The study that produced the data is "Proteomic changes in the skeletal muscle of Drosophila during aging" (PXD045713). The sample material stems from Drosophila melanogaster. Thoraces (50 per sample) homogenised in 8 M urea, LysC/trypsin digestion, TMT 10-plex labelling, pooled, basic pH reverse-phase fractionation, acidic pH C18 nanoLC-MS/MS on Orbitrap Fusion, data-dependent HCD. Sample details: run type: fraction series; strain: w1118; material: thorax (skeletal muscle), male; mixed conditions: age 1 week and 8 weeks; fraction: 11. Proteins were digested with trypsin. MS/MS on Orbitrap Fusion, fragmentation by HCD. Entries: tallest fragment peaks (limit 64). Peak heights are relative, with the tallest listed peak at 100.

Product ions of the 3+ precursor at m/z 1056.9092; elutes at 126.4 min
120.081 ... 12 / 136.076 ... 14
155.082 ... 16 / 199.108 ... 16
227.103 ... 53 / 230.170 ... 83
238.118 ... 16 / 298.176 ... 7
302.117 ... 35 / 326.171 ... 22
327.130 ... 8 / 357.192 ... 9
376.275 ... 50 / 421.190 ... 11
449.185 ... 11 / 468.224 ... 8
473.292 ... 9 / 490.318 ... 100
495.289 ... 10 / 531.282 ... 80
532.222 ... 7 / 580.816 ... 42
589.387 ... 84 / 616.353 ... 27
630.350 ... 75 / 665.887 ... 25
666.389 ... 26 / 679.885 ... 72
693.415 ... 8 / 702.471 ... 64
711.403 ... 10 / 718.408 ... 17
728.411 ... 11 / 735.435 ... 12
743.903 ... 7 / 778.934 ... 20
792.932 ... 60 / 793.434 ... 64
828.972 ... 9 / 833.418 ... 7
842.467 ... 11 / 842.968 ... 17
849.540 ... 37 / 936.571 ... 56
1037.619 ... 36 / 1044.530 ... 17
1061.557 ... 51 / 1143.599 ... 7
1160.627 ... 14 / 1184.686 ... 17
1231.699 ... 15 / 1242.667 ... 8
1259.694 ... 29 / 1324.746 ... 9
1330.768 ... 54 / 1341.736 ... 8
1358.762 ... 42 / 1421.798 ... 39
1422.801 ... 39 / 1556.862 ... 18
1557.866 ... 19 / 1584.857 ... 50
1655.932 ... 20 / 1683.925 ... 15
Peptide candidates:
1) [TMT6plex]-TTFRPNDVVVPEVPGM[Oxidation]FTSFLVNK[TMT6plex], probability 98%
Monoisotopic mass: 3167.7095 Da
Intensity explained: 88%
Backbone bonds with an ion: 16 of 23
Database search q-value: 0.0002
Organism: Drosophila melanogaster
Observed mass: 3167.706 Da
Annotation: 376.28 y(1), 490.32 y(2), 589.39 y(3), 702.47 y(4), 849.54 y(5), 936.57 y(6), 1037.62 y(7), 1184.69 y(8), 735.44 b(4), 1061.56 b(7), 531.28 b(7)^2+, 1160.63 b(8), 580.82 b(8)^2+, 1259.69 b(9), 630.35 b(9)^2+, 1358.76 b(10), 679.89 b(10)^2+, 728.41 b(11)^2+, 1584.86 b(12), 792.93 b(12)^2+, 1683.93 b(13), 842.47 b(13)^2+, 473.29 y(2)-17, 1324.75 y(10)-64, 1421.80 y(11)-64, 718.41 b(4)-17, 1044.53 b(7)-17, 1143.60 b(8)-17, 1242.67 b(9)-17, 1341.74 b(10)-17, 1231.70 a(9), 1330.77 a(10), 1556.86 a(12), 1655.93 a(13), 155.08 internal PG, 199.11 internal PE-28, 227.10 internal PE, 302.12 internal PGM[Oxidation], 326.17 internal VPE, 327.13 internal PND, 449.19 internal PGM[Oxidation]F, 120.08 immonium F, 230.17 whole tag, 793.43 b(12)^2+ isotope, 842.97 b(13)^2+ isotope, 1422.80 y(11)-64 isotope, 1557.87 a(12) isotope